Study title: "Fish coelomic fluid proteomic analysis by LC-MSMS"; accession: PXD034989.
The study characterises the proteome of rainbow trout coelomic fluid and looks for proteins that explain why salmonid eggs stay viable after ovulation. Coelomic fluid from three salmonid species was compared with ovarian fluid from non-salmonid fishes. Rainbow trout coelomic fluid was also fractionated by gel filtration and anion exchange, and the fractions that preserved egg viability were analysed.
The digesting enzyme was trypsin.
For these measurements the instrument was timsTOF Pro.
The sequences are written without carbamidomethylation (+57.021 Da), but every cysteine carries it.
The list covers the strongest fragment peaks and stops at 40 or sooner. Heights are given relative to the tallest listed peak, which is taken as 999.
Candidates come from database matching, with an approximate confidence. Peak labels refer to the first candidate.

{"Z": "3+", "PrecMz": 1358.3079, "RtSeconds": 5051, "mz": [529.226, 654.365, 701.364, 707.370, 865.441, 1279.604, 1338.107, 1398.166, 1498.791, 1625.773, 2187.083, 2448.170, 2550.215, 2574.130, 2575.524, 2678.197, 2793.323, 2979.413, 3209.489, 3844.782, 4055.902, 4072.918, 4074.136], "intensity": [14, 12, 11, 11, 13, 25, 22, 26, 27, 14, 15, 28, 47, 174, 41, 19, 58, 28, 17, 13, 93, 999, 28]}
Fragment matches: b(6) 654.365 | y(7) 707.370 | y(9) 865.441 | b(13) 1498.791 | b(22) 2550.215 | b(24) 2793.323 | b(26) 2979.413 | p 4072.918
Rank 1: VLPACLPEKDYIVPSNTECYVTGWGETQGTGGEGFLK (prob. 60%); alternatively none of these (prob. 40%)
Neutral mass: 4071.902 Da